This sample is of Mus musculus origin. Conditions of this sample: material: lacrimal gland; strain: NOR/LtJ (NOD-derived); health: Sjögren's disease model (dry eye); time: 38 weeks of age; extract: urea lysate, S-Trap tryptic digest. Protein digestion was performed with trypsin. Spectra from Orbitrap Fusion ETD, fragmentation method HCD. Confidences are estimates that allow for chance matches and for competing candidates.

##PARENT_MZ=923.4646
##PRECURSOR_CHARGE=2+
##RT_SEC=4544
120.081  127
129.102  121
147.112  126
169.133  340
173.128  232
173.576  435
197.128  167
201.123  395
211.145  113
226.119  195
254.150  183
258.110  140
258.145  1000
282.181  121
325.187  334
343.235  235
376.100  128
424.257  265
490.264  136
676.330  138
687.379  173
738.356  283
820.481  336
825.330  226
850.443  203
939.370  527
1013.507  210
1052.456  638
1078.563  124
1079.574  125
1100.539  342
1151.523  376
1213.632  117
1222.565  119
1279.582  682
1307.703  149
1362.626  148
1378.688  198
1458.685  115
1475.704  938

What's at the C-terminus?
Lysine (K)

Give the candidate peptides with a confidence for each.
SLGLPVGAVINC[Methylthio]ADNTGAK 99%

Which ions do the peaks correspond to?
[(129.102, "y1-H2O"), (147.112, "y1"), (169.133, "internal PV-CO"), (173.128, "a2"), (197.128, "internal PV"), (201.123, "b2"), (211.145, "internal LP"), (254.150, "internal PVG"), (258.145, "b3"), (325.187, "internal PVGA"), (424.257, "internal PVGAV"), (490.264, "y5"), (676.330, "y7"), (738.356, "y15^2"), (825.330, "y8"), (939.370, "y9"), (1052.456, "y10"), (1151.523, "y11"), (1222.565, "y12"), (1279.582, "y13"), (1458.685, "y15-NH3"), (1475.704, "y15")]